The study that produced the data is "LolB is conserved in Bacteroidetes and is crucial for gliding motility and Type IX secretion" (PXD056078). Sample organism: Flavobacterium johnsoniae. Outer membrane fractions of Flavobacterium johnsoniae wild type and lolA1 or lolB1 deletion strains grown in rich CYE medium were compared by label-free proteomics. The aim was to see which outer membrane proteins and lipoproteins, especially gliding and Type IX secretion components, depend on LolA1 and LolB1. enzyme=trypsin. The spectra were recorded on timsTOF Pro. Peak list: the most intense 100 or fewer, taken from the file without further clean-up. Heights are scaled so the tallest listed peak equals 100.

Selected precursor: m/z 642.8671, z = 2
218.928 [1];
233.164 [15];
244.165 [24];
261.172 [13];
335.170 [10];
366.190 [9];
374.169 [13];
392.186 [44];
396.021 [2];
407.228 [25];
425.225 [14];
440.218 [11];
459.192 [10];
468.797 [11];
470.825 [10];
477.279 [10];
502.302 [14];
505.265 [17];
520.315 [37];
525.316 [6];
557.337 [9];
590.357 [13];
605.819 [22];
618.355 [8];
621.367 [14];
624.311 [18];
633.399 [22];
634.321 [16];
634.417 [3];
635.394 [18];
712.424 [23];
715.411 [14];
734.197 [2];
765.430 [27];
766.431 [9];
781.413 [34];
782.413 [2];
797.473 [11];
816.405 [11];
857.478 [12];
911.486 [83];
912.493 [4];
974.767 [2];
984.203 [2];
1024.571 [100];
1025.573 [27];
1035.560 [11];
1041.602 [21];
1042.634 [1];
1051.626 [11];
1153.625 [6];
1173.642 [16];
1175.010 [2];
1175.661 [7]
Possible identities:
1) IFLDYLIYPK (99%)
Formula: C66H97N11O15; Precursor mass error: +2.4 ppm; Observed mass: 1283.720 Da
Peaks accounted for:
mz,ion
233.164,a2
244.165,y2
407.228,y3
502.302,y4-H2O
505.265,internal-LDYL
520.315,y4
633.399,y5
634.321,b5-H2O
911.486,y7
912.493,y7 M+1
1024.571,y8
1025.573,y8 M+1
1153.625,y9-H2O